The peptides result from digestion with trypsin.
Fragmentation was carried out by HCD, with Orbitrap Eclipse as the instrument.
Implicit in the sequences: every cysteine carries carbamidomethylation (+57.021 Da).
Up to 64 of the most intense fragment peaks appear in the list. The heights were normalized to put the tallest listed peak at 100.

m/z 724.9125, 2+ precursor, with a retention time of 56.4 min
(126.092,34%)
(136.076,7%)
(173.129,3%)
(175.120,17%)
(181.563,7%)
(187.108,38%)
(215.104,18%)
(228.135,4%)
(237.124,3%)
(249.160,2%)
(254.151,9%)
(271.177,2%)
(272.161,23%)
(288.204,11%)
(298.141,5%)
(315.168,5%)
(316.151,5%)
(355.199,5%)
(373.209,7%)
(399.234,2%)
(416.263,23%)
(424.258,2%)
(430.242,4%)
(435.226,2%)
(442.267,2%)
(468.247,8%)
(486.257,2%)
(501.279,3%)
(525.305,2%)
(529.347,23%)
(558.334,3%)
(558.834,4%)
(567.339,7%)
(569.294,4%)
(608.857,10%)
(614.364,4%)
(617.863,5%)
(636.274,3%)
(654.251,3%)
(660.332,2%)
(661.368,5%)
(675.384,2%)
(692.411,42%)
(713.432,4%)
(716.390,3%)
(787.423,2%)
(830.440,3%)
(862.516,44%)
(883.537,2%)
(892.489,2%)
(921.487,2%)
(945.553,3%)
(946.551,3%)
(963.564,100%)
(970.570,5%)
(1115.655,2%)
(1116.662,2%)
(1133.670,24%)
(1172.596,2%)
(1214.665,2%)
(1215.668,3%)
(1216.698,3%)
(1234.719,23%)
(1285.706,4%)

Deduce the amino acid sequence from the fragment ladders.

Precursor neutral mass is 1447.810 Da (m/z 724.9125, charge state 2+).

Start at 19.018 (water plus a proton) and follow the y series from the C-terminus:
y1 175.120: +156.102 = R
y2 288.204: +113.084 = L/I
y3 416.263: +128.059 = Q
y4 529.347: +113.084 = L/I
y5 692.411: +163.064 = Y
y 862.516: +170.105 = maybe A + V, or G + L/I; order not shown
y 963.564: +101.048 = T
y 1133.670: +170.106 = maybe A + V, or G + L/I; order not shown
y 1234.719: +101.049 = T
Going from the last y ion to the whole peptide (MH+): 214.10 = maybe D + V; order not shown

Start at 1.007 (a proton) and follow the b series from the N-terminus:
b2 215.104: +214.097 = maybe D + V; order not shown
b3 316.151: +101.047 = T
b 486.257: +170.106 = maybe A + V, or G + L/I; order not shown

These steps get as far as <214.097>T<170.106>T<170.105>YLQLR, leaving the gaps open. Any L could be I.

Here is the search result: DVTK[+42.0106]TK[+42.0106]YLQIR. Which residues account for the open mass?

The gap of 214.097 is DV, calculated 214.095.
The gap of 170.106 is K[+42.0106], calculated 170.106.
The gap of 170.105 is K[+42.0106], calculated 170.106.
Whole peptide: calculated 1447.803 Da, measured 1447.810.

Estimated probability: 0.90
Assigned peaks: 175.120: y1; 288.204: y2; 416.263: y3; 529.347: y4; 692.411: y5; 862.516: y6; 963.564: y7; 1133.670: y8; 567.339: y8(2+); 1234.719: y9; 617.863: y9(2+); 215.104: b2; 316.151: b3; 486.257: b4; 271.177: y2-17; 399.234: y3-17; 675.384: y5-17; 945.553: y7-18; 1115.655: y8-18; 558.334: y8-18(2+); 1216.698: y9-18; 608.857: y9-18(2+); 298.141: b3-18; 468.247: b4-18; 569.294: b5-18; 187.108: a2; 254.151: internal-TK[+42.0106]-18; 272.161: internal-TK[+42.0106]; 355.199: internal-TK[+42.0106]T-18; 373.209: internal-TK[+42.0106]T; 424.258: internal-K[+42.0106]TK[+42.0106]-18; 435.226: internal-TK[+42.0106]Y; 442.267: internal-K[+42.0106]TK[+42.0106]; 126.092: imm(K(ac)-17); 136.076: imm(Y); 558.834: y8-18(2+) iso1; 946.551: y7-18 iso1; 1116.662: y8-18 iso1